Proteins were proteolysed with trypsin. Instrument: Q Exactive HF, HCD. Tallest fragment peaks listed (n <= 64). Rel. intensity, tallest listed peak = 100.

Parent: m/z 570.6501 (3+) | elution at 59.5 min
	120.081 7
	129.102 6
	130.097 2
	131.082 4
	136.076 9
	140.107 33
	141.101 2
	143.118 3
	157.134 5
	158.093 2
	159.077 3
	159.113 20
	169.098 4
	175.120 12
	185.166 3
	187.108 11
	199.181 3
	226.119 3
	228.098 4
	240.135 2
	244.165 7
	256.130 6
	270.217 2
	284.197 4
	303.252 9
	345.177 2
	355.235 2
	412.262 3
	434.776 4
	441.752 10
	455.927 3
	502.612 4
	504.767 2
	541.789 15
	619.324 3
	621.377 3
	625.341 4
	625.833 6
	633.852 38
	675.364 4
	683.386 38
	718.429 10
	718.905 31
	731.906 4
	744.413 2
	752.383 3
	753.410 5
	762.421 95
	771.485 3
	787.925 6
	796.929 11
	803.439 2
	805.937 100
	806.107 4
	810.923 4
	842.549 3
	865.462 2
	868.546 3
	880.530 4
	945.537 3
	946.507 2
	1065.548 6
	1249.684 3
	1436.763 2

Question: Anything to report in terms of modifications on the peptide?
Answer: Yes. Reportable: propionylation on K6.

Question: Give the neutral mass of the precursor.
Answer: That works out to 1708.928 Da: (m/z − 1.00728) × 3.

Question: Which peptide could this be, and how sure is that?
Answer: {"VSSAVK[Propionyl]AELRQYFR": "90%"}

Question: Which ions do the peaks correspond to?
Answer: 175.12 is y1; 441.75 is y6^2+; 541.79 is y8^2+; 633.85 is y9^2+; 683.39 is y10^2+; 718.91 is y11^2+; 762.42 is y12^2+; 805.94 is y13^2+; 187.11 is b2; 345.18 is b4; 158.09 is y1-NH3; 752.38 is y5-NH3; 865.46 is y6-NH3; 1065.55 is y8-NH3; 625.34 is y9-NH3^2+; 753.41 is y12-H2O^2+; 796.93 is y13-H2O^2+; 169.10 is b2-H2O; 256.13 is b3-H2O; 159.11 is a2; 131.08 is internal SA-CO; 159.08 is internal SA; 284.20 is internal VK[Propionyl]; 355.24 is internal AVK[Propionyl]; 120.08 is F immonium; 136.08 is Y immonium

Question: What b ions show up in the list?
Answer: b2 and b4.

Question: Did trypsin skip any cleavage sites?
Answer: n = 1; after R10.

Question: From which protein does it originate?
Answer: Serine/threonine-protein phosphatase 2A 65 kDa regulatory subunit A alpha isoform (PPP2R1A, P30153), residues 158 to 171.

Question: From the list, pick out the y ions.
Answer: y1, y6, y8, y9, y10, y11, y12 and y13.